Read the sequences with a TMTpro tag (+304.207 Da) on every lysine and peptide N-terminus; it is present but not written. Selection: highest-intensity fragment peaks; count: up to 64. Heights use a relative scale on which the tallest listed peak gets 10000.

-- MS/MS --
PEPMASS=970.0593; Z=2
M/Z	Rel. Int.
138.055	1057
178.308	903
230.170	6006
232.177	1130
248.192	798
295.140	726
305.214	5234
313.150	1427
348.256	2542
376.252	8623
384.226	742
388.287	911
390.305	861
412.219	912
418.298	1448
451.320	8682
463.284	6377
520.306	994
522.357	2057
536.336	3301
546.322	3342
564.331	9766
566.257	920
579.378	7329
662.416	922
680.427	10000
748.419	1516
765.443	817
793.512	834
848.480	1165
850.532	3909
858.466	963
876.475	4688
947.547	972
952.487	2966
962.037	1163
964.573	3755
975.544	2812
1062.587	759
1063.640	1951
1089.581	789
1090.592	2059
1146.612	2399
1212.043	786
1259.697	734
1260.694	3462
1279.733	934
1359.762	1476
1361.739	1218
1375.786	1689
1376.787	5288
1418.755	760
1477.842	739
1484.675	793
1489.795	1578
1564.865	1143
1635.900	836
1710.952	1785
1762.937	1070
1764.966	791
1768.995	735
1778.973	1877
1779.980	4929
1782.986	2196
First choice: ASTPSQVNGITGAK (confident, 99%)
Modified residues: only the fixed ones
Calculated mass: 1938.1031 Da
Precursor mass error: +0.5 ppm
Matched intensity: 64%
Cleavages seen: 12 of 13
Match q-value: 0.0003
Protein: Myb-binding protein 1A (Mybbp1a, Q7TPV4)
Neutral mass: 1938.104 Da
Peak labels:
- int PSQ-H2O, 295.140
- intact tag, 305.214
- int PSQ, 313.150
- a1, 348.256
- b1, 376.252
- int VNGI, 384.226
- int PSQV, 412.219
- y1, 451.320
- b2, 463.284
- y2, 522.357
- a3, 536.336
- b3-H2O, 546.322
- b3, 564.331
- y3, 579.378
- y4-H2O, 662.416
- y4, 680.427
- b5, 748.419
- y5, 793.512
- a6, 848.480
- y6, 850.532
- b6-H2O, 858.466
- b6, 876.475
- y7-NH3, 947.547
- y7, 964.573
- b7, 975.544
- y8, 1063.640
- b8, 1089.581
- b9, 1146.612
- b10, 1259.697
- y11, 1375.786

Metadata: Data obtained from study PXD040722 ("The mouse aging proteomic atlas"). Sample origin: Mus musculus. Proteolysis: trypsin. MS/MS acquired on Orbitrap Fusion Lumos.